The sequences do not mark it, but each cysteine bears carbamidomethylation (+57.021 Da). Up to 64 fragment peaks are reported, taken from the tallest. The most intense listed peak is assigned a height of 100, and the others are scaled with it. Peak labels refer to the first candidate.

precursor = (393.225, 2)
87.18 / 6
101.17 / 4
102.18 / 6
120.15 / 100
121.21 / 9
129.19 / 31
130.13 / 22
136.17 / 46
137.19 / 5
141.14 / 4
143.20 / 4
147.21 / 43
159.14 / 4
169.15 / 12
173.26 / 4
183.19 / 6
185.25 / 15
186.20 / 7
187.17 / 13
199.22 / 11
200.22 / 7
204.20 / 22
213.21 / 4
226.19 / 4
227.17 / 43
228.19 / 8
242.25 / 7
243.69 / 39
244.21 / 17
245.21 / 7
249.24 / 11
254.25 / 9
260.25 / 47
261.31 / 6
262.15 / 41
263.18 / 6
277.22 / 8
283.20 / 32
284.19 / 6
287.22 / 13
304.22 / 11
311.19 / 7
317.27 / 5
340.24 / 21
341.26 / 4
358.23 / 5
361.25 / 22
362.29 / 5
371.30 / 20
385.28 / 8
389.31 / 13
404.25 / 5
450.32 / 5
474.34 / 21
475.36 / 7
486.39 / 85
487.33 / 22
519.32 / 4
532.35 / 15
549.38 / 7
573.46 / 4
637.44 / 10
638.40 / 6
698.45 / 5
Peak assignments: y1 +K 147.21, y2 +L 260.25, y3 +E 389.31, y4 +P 486.39, y4(2+) 243.69, b2 +EG 187.17, y1-H2O 129.19, y2-H2O 242.25, y3-H2O 371.30, b2-H2O 169.15, a1 102.18, a2 159.14, y4+i 487.33
Possible identities:
  EGLPELK [near certain, 99%]
Chemical formula: C35H60N8O12
Theoretical neutral mass: 784.4331 Da
Share of listed intensity explained: 34%
Backbone bonds with an ion: 5 of 6
Organism: Nitrosopumilus maritimus
Measured neutral mass: 784.435 Da
Order not shown by the fragments: E1-G2

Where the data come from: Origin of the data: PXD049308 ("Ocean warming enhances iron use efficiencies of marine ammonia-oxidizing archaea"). The sample was taken from Nitrosopumilus maritimus SCM1. Recorded for this sample: strain: SCM1; material: whole cells; medium: trace metal clean medium with 1 mM ammonia. Enzymatic digestion was performed using trypsin. Mass spectrometer used: Orbitrap Fusion. Fragment m/z values are accurate only to about 0.5.